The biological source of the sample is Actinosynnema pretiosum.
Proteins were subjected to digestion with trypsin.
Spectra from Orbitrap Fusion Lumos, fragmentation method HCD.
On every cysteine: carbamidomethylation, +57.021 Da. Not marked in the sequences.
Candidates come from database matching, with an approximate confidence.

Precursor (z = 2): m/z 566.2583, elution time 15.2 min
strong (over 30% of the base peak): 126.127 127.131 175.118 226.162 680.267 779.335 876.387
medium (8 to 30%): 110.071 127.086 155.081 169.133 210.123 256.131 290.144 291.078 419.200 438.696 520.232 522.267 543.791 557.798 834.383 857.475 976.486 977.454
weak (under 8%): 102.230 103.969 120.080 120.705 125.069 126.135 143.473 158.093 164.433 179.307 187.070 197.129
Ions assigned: 127.086 = a(2), 155.081 = b(2), 158.093 = y(1)-NH3, 169.133 = int(PV-CO), 175.118 = y(1), 197.129 = int(PV), 256.131 = b(3), 290.144 = y(2), 438.696 = y(7)(2+), 520.232 = y(4), 680.267 = y(5), 779.335 = y(6), 876.387 = y(7)
Assignment: GPTPVCTEDR (prob. 99%)
PTMs: only the fixed ones
Molecular formula: C45H74N14O18S
Calculated monoisotopic mass: 1130.5026 Da
Precursor error: -0.5 ppm
Share of listed intensity explained: 50%
Organism: Actinosynnema pretiosum
Cleavage: one end was not made by the enzyme